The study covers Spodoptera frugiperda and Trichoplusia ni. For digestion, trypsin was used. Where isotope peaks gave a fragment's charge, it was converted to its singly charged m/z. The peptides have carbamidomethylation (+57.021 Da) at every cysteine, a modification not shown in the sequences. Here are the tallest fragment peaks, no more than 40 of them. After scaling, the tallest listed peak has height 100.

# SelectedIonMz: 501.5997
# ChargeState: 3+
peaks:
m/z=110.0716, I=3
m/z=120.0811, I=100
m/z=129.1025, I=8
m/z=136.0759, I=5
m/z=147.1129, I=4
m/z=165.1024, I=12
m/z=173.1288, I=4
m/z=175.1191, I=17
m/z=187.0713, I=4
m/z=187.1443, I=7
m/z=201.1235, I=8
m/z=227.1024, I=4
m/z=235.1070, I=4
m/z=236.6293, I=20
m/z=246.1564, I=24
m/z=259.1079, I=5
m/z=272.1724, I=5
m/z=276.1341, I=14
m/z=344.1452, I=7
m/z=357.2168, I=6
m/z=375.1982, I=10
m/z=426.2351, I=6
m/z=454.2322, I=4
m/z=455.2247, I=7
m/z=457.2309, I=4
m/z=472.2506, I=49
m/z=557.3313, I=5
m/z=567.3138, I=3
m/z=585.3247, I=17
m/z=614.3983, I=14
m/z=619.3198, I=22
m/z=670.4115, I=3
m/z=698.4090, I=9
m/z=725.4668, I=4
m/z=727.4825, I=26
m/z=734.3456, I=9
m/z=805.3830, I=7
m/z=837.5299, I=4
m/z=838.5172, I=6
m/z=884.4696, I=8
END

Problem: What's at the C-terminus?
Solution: Arginine, written R.

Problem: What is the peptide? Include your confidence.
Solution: KLDDLLADFPEAR [0.99]

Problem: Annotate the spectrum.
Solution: 175.1191 is y1 | 246.1564 is y2 | 375.1982 is y3 | 472.2506 is y4 | 236.6293 is y4 2+ | 619.3198 is y5 | 734.3456 is y6 | 805.3830 is y7 | 357.2168 is b3 | 585.3247 is b5 | 698.4090 is b6 | 884.4696 is b8 | 455.2247 is y4-NH3 | 454.2322 is b4-H2O | 567.3138 is b5-H2O | 557.3313 is a5 | 670.4115 is a6 | 187.0713 is int(AD) | 227.1024 is int(PE) | 344.1452 is int(LDD) | 457.2309 is int(LDDL) | 120.0811 is immonium F